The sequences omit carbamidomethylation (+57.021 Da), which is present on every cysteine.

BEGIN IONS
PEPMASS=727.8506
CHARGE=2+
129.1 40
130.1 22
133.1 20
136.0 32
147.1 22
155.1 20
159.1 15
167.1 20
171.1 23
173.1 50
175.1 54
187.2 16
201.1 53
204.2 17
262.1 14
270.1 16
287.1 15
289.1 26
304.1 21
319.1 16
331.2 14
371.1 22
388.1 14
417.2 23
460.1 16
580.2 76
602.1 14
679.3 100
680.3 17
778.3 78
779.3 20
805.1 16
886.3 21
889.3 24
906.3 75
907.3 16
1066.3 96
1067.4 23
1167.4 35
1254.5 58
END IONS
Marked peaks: y5 679.3 | y8 1066.3 | y6 778.3 | y4 580.2 | y7 906.3 | y10 1254.5 | y1 175.1 | b2 201.1 | a2 173.1 | y9 1167.4 | Y immonium 136.0 | y7-NH3 889.3 | y3 417.2 | y8 isotope 1067.4 | b4-H2O 371.1 | y2 304.1 | y6 isotope 779.3 | y5 isotope 680.3 | y7 isotope 907.3 | b3-H2O 270.1 | y2-NH3 287.1
Shortlist:
- AESTCQVVYLER (99%)
Elemental formula: C61H99N17O22S; Calculated mass: 1453.6871 Da; Precursor error: -0.3 ppm; Residues the ladder does not order: A1-E2

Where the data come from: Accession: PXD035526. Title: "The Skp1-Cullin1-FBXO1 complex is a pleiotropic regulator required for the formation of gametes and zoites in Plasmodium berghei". This one is from Plasmodium berghei anka. Sample details: strain: ANKA; extract: anti-HA co-immunoprecipitation. Fragment m/z values are accurate only to about 0.5.